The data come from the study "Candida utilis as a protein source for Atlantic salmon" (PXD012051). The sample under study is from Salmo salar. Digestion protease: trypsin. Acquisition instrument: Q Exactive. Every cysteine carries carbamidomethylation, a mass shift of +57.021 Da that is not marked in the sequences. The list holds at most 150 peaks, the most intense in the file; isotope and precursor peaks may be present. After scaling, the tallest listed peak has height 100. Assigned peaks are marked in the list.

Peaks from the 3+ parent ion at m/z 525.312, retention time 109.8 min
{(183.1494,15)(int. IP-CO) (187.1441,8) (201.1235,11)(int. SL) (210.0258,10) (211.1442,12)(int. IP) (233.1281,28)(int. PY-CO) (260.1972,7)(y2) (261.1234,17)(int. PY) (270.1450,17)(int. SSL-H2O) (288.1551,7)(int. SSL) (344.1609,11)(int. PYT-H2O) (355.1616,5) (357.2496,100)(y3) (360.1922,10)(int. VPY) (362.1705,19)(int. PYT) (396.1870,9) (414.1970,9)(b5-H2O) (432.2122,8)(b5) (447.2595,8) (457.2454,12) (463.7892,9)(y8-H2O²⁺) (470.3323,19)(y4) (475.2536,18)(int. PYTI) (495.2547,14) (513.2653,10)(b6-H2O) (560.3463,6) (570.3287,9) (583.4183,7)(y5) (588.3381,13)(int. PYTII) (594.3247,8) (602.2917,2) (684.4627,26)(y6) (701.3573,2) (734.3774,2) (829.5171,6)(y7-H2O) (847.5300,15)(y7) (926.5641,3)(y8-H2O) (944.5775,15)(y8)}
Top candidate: GSSSLVVPYTIIPLK [99%]
PTMs: none
Bonds covered: 8 of 14
Neutral mass: 1572.914 Da
Residues whose order the peaks leave open: G1-L5, L14-K15